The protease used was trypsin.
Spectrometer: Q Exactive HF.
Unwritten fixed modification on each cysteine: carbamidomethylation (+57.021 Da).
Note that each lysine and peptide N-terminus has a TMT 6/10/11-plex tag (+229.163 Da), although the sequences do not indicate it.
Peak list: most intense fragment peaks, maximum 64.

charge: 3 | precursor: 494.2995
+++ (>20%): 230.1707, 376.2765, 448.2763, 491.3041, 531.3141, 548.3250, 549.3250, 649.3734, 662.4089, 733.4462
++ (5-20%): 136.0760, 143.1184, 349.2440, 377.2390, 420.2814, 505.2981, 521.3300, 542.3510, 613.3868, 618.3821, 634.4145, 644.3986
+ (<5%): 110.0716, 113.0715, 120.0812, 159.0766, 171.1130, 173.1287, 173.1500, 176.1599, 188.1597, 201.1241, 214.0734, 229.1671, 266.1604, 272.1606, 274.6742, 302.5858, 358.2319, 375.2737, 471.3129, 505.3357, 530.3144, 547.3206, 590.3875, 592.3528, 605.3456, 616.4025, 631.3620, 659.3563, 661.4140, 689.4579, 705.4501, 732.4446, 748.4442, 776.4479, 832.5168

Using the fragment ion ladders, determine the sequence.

Precursor: m/z 494.2995; charge: 3+; neutral mass: 1479.877 Da.

The y ions, taken from the C-terminus, build up from water plus a proton (19.018):
y1 376.2765: +357.2587 = K(+229.16)
y2 491.3041: +115.0276 = D
y3 548.3250: +57.0209 = G
y4 649.3734: +101.0484 = T
y5 748.4442: +99.0708 = V
From the end of the y ladder to the whole peptide (MH+): 732.44 = an open gap

b-ion ladder, read starting at the N-terminus, from a single proton (1.007):
b1 377.2390: +376.2317 = F with the terminal +229.16
b2 448.2763: +71.0373 = A
b3 549.3250: +101.0487 = T
b4 662.4089: +113.0839 = L/I
b5 733.4462: +71.0373 = A
b6 832.5168: +99.0706 = V

Sequence matched: FATIAVTGDK (theoretical mass 1479.870 Da). The steps do not tell L from I, so the letters chosen there are not shown by the ladders.

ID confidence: very high, 99%
Matched peaks:
| m/z | ion |
|---|---|
| 376.2765 | y1 +K |
| 491.3041 | y2 +D |
| 548.3250 | y3 +G |
| 649.3734 | y4 +T |
| 748.4442 | y5 +V |
| 377.2390 | b1 +F |
| 448.2763 | b2 +A |
| 549.3250 | b3 +T |
| 662.4089 | b4 +I |
| 733.4462 | b5 +A |
| 832.5168 | b6 +V |
| 530.3144 | y3-H2O |
| 631.3620 | y4-H2O |
| 531.3141 | b3-H2O |
| 644.3986 | b4-H2O |
| 349.2440 | a1 |
| 420.2814 | a2 |
| 521.3300 | a3 |
| 634.4145 | a4 |
| 705.4501 | a5 |
| 143.1184 | internal-AV-CO |
| 159.0766 | internal-TG |
| 171.1130 | internal-AV |
| 173.1287 | internal-VT-CO |
| 201.1241 | internal-VT |
| 272.1606 | internal-AVT |
| 120.0812 | immonium F |
| 230.1707 | intact tag |